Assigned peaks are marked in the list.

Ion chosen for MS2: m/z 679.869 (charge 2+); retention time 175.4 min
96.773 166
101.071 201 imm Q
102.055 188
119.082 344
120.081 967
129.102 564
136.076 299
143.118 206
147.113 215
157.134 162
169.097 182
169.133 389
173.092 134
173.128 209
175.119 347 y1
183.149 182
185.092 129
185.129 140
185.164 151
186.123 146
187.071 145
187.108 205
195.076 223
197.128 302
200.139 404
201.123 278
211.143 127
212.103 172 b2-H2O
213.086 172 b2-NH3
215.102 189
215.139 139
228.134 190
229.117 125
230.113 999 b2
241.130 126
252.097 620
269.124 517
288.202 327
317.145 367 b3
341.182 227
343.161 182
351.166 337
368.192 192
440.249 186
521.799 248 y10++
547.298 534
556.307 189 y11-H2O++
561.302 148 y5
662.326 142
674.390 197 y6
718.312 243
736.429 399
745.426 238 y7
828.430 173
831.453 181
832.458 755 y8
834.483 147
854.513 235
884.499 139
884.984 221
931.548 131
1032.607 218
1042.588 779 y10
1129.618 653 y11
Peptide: TQSPISALSDLAR
Confidence in the match: 0.99
Monoisotopic mass: 1357.7201 Da | Bonds covered: 7 of 12 | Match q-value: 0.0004 | Observed mass: 1357.723 Da | Order not fixed by the main ion series: T1-Q2, P4-I5, S9-A12

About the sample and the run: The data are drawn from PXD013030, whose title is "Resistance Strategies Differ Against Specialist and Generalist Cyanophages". Sample details: organism: Synechococcus; treatment: cyanophage infection. Proteolytic enzyme: trypsin. Fragmentation was carried out by HCD, with Q Exactive as the instrument.